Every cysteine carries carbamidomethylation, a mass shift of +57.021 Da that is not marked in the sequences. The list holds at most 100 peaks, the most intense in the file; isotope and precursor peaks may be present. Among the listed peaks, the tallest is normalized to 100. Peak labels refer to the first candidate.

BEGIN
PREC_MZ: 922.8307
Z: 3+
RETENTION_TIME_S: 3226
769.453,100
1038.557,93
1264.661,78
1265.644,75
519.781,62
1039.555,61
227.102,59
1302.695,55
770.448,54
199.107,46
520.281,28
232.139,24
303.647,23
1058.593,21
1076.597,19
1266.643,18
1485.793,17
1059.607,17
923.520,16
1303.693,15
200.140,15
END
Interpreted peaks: y2 at 232.139, y7 at 769.453, y10 at 1038.557, y10++ at 519.781, y12 at 1264.661, b10 at 1076.597, b12 at 1302.695, b10-H2O at 1058.593, b14-NH3 at 1485.793, a2 at 200.140, internal TP at 199.107, internal PE at 227.102, y10++ isotope at 520.281, y10 isotope at 1039.555, b12 isotope at 1303.693
Candidate: NLLLLHLDGSPEVTPEPGDPVLLDGR
Confidence in the match: 0.60
Neutral mass: 2765.470 Da

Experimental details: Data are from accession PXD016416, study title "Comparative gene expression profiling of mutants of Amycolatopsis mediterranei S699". Sample origin: Amycolatopsis mediterranei S699. The sample: material: cells. Proteolytic enzyme: trypsin. The measurements were made on Q Exactive.